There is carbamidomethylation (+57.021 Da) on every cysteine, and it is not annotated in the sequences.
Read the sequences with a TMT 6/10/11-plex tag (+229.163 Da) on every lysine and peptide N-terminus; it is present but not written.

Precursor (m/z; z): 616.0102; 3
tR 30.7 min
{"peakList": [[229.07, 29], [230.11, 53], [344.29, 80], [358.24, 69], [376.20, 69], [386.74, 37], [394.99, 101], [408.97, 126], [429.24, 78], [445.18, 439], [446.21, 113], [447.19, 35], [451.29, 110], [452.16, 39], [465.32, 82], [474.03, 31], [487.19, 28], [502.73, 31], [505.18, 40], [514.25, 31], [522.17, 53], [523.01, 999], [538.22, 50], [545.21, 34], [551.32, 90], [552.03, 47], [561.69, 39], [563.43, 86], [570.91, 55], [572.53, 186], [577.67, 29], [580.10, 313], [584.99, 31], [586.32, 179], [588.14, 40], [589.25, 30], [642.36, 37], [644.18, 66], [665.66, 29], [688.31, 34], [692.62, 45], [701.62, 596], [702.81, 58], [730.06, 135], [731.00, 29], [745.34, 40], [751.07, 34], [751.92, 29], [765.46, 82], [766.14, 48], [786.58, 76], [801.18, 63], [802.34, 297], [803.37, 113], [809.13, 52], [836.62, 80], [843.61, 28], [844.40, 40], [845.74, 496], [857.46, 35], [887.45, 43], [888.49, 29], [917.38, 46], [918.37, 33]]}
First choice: KGATLDGGAGDGAAAR
Reliability: confident
PTMs: only the fixed ones
Theoretical neutral mass: 1845.0110 Da
Matched intensity: 55%
Backbone bonds with an ion: 9 of 15
Protein match: FH2 domain-containing protein (PECAL_2P18770, A0A8J2SC65)
Residues: 1006-1021
Taxon: Pelagomonas calceolata
Stretches of unproven order: K1-T4, A9-D11
Annotated peaks:
408.97 → b4++
445.18 → y5
446.21 → y5 isotope
465.32 → b5++
523.01 → b6++
551.32 → b7++
580.10 → b8++
688.31 → y8
701.62 → b11++
730.06 → b12++
745.34 → y9
765.46 → b13++
802.34 → y10
803.37 → y10 isotope
836.62 → b15++
917.38 → y11
918.37 → y11 isotope

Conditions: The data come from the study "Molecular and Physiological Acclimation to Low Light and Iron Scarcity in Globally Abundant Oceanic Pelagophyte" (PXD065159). This sample is of Pelagomonas calceolata origin. Experimental condition: strain: CCMP1756; material: cells; medium: Aquil synthetic seawater; mixed conditions: iron replete, deplete and resupply at high and low light, day and night, plus pooled reference; fraction: 9. The protein sample was treated with trypsin for digestion. Recorded with CID fragmentation (instrument: LTQ Orbitrap Velos). Fragment m/z values are accurate only to about 0.5.